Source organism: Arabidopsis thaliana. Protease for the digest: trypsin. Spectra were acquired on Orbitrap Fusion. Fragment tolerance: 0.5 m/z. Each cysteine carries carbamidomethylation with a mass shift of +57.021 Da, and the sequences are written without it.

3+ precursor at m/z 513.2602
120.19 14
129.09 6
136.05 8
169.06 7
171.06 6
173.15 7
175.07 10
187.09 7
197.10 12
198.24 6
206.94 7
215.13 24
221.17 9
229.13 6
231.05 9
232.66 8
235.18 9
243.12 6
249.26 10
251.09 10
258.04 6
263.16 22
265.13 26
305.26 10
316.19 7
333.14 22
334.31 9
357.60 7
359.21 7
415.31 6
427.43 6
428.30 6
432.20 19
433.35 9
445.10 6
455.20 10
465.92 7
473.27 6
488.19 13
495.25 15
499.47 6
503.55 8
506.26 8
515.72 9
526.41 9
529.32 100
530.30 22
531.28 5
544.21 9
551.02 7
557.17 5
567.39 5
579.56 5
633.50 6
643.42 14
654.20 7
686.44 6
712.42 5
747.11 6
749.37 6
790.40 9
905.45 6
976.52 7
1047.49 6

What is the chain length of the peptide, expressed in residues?
Number of residues: 14.

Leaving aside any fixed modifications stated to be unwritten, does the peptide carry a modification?
None.

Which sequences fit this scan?
#1 ELFTAADFNPVSAR 0.99

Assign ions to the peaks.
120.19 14 immonium F
129.09 6 ?
136.05 8 ?
169.06 7 ?
171.06 6 ?
173.15 7 ?
175.07 10 y1
187.09 7 ?
197.10 12 ?
198.24 6 ?
206.94 7 ?
215.13 24 a2
221.17 9 ?
229.13 6 y2-NH3
231.05 9 ?
232.66 8 ?
235.18 9 ?
243.12 6 b2
249.26 10 ?
251.09 10 ?
258.04 6 ?
263.16 22 ?
265.13 26 y5^2
305.26 10 ?
316.19 7 y3-NH3
333.14 22 y3
334.31 9 ?
357.60 7 ?
359.21 7 ?
415.31 6 ?
427.43 6 ?
428.30 6 ?
432.20 19 y4
433.35 9 ?
445.10 6 ?
455.20 10 ?
465.92 7 ?
473.27 6 b4-H2O
488.19 13 ?
495.25 15 ?
499.47 6 ?
503.55 8 ?
506.26 8 ?
515.72 9 y10-NH3^2 or y10-H2O^2
526.41 9 ?
529.32 100 y5
530.30 22 y5 iso1
531.28 5 ?
544.21 9 b5-H2O
551.02 7 ?
557.17 5 ?
567.39 5 ?
579.56 5 ?
633.50 6 ?
643.42 14 y6
654.20 7 ?
686.44 6 ?
712.42 5 ?
747.11 6 ?
749.37 6 ?
790.40 9 y7
905.45 6 y8
976.52 7 y9
1047.49 6 y10

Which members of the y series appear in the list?
y1, y3, y4, y5, y6, y7, y8, y9 and y10.

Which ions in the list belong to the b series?
b2.